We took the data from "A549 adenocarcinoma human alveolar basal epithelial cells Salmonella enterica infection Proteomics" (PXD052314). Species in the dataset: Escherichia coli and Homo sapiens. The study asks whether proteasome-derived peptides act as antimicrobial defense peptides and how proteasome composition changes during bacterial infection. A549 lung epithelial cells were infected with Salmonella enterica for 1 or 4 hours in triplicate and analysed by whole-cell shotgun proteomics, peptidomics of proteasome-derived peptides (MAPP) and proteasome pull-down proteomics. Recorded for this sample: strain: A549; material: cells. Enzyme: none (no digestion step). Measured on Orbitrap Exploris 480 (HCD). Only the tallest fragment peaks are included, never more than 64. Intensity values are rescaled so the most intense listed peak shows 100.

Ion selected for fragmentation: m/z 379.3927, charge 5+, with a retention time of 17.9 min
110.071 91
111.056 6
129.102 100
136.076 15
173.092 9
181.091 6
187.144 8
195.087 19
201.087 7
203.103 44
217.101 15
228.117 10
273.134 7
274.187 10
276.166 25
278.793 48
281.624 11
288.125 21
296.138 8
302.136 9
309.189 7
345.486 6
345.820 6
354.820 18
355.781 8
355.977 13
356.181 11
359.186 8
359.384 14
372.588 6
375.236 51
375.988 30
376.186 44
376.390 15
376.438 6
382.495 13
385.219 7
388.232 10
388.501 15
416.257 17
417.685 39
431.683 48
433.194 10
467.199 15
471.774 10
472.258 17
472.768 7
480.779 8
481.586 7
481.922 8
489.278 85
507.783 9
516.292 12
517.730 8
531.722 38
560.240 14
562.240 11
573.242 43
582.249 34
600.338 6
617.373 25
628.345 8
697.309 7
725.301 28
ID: HGTHEYHAETIKNVRT, secure
Monoisotopic mass: 1891.9289 Da | Explained intensity: 66% | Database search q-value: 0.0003 | Protein: Pyruvate kinase PKM (PKM, P14618) | Position in protein: 78-93 | Residues whose order the peaks leave open: H1-G2, R15-T16
Annotation:
110.071: imm(H)
136.076: imm(Y)
173.092: internal AE-CO
195.087: b2
201.087: internal AE
217.101: b4^2+
276.166: y2
281.624: b5^2+
288.125: b7^3+
296.138: b3
302.136: internal AET
309.189: y5^2+
354.820: b9^3+
375.236: y3
375.988: precursor-NH3^5+
376.186: precursor-NH3^5+ M+1
376.390: precursor-NH3^5+ M+2
388.501: b10^3+
416.257: y7^2+
431.683: b7^2+
433.194: b4
467.199: b8^2+
471.774: y8-H2O^2+
472.258: y4-NH3
480.779: y8^2+
489.278: y4
507.783: y9-NH3^2+
516.292: y9^2+
531.722: b9^2+
562.240: b5
573.242: b10-H2O^2+
582.249: b10^2+
600.338: y5-NH3
617.373: y5
697.309: a6
725.301: b6